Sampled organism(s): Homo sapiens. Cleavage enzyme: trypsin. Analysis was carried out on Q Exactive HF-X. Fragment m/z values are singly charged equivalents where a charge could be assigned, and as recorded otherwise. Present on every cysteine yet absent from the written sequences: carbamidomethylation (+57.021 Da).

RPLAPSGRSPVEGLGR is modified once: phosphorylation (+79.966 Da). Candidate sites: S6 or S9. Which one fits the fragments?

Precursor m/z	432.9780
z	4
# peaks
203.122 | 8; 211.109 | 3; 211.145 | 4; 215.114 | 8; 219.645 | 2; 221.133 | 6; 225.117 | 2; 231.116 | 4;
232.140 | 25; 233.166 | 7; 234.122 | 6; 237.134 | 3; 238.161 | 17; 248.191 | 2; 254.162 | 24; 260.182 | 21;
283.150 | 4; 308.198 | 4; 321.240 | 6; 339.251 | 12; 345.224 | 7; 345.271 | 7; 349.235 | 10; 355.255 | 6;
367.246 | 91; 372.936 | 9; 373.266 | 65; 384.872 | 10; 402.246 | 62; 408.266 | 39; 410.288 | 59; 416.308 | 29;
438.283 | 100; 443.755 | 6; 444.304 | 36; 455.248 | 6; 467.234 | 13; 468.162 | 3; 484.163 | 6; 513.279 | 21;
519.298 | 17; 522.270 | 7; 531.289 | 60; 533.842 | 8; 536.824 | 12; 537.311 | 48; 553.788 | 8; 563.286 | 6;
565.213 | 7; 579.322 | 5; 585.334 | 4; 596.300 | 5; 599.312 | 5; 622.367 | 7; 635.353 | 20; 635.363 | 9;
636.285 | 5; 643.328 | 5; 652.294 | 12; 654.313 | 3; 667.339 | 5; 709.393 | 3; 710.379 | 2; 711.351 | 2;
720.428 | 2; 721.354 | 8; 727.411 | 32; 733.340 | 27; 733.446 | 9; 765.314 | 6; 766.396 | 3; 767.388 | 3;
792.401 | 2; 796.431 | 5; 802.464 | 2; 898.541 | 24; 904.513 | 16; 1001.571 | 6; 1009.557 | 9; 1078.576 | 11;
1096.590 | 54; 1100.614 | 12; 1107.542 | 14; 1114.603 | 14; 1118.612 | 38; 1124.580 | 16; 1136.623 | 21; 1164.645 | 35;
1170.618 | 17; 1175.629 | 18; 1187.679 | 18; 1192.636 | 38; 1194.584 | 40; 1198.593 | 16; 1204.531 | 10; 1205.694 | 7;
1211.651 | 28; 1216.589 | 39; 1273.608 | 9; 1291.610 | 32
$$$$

There is a fit between b6 at 622.367 and y10 at 1107.542 and S9, and none between b6 at 622.367 and y10 at 1107.542 and S6. The site of modification is S9; the peptide is RPLAPSGRS[Phospho]PVEGLGR.

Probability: 0.95
Peak identities: int. PL at 211.15 | y2-NH3 at 215.11 | b4++ at 219.65 | y2 at 232.14 | b2-NH3 at 237.13 | b2 at 254.16 | a3 at 339.25 | y3 at 345.22 | b3-H2O at 349.24 | b3 at 367.25 | y4 at 402.25 | a4 at 410.29 | b4 at 438.28 | int. SGRS[Phospho] at 468.16 | y5-H2O at 513.28 | y5 at 531.29 | int. PSGRS[Phospho] at 565.21 | b6 at 622.37 | y7-H2O at 709.39 | y7-NH3 at 710.38 | y7 at 727.41 | y8-H3PO4 at 796.43 | b9-H3PO4 at 904.51 | b10-H3PO4 at 1001.57 | y10-H3PO4 at 1009.56 | y11-H3PO4 at 1096.59 | y10 at 1107.54 | y12-H2O at 1273.61 | y12 at 1291.61